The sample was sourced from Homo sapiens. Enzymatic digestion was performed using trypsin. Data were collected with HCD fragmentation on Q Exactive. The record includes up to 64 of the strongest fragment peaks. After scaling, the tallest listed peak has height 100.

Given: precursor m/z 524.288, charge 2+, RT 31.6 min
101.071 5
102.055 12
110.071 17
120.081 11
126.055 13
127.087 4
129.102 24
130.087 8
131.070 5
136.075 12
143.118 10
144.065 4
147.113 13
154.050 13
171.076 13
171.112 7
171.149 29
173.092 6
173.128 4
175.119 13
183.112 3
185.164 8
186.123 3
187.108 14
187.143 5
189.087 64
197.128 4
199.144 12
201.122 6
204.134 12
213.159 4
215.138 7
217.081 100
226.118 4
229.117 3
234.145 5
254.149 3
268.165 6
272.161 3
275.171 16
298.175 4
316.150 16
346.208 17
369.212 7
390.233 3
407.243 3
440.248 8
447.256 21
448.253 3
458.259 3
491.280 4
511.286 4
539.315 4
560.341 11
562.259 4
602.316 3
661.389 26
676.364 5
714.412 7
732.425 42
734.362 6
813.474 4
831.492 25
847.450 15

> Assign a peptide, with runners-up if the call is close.
SEVATLTAAGK [99%]

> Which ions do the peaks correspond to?
147.113 y(1), 204.134 y(2), 275.171 y(3), 346.208 y(4), 447.256 y(5), 560.341 y(6), 661.389 y(7), 732.425 y(8), 831.492 y(9), 217.081 b(2), 316.150 b(3), 129.102 y(1)-H2O, 130.087 y(1)-NH3, 186.123 y(2)-H2O, 187.108 y(2)-NH3, 272.161 y(6)-NH3²⁺, 714.412 y(8)-H2O, 813.474 y(9)-H2O, 407.243 y(9)-H2O²⁺, 189.087 a(2), 143.118 VA-CO internal, 171.112 VA internal, 173.092 AT internal, 187.143 TL-CO internal, 197.128 TL-H2O internal, 201.122 EV-CO internal, 215.138 TL internal, 229.117 EV internal, 102.055 E immonium

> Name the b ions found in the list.
b2 and b3.